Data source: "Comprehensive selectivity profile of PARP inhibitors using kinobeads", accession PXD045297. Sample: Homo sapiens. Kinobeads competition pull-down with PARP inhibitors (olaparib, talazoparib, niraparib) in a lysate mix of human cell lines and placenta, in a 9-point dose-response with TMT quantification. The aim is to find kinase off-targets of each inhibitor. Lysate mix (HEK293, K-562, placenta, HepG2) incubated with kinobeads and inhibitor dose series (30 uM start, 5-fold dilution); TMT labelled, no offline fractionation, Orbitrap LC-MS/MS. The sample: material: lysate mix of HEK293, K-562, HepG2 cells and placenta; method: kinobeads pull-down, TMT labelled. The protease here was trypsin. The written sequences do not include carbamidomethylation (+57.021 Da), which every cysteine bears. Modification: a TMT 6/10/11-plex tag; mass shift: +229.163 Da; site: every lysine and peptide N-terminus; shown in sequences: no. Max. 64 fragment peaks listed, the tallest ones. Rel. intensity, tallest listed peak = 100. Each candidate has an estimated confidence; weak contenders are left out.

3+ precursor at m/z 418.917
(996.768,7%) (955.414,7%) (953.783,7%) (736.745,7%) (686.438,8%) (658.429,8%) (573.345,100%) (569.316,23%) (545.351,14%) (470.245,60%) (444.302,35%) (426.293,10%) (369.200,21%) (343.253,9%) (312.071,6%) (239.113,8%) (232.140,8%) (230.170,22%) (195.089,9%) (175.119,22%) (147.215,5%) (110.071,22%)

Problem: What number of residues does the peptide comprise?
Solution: It has 9 residues.

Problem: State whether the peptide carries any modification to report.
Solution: No, none to report.

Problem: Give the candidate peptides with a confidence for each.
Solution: LTEIVTHGR (confidence 0.99)

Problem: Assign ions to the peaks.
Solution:
| m/z | ion |
|---|---|
| 110.07 | imm H |
| 175.12 | y1 |
| 195.09 | int. HG |
| 230.17 | tag ion |
| 232.14 | y2 |
| 239.11 | int. TH |
| 343.25 | b1 |
| 369.20 | y3 |
| 426.29 | b2-H2O |
| 444.30 | b2 |
| 470.25 | y4 |
| 545.35 | a3 |
| 569.32 | y5 |
| 573.35 | b3 |

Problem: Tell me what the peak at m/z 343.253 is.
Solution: The peak at m/z 343.253 is the ion b1, which here means the first residue (L), charge 1+.